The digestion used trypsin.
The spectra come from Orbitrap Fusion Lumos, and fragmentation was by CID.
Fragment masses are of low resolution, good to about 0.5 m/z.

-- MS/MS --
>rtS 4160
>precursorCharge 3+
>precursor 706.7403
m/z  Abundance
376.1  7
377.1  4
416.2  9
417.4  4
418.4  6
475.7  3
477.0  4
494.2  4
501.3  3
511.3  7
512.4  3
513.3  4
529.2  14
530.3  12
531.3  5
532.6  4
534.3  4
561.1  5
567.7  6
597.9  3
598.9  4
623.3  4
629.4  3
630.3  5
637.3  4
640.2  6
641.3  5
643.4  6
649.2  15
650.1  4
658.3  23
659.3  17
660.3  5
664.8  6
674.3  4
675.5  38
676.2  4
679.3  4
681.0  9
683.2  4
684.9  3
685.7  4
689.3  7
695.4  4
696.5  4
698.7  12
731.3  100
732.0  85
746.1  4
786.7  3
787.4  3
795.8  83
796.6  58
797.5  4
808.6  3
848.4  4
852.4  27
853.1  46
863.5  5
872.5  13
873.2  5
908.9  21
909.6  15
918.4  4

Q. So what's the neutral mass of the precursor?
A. 2117.199 Da [(m/z − 1.00728) × 3].

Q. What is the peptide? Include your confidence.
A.
* SSQLLEPAVEETTK[TMT6plex]K[TMT6plex]: 0.99

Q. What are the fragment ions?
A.
731.3 → y9++
795.8 → y10++
852.4 → y11++
908.9 → y12++
416.2 → b4+
529.2 → b5+
658.3 → b6+
872.5 → b14++

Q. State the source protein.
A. Protein ELYS (AHCTF1, Q8WYP5), residues 1846 to 1860.

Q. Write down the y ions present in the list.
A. y9, y10, y11 and y12.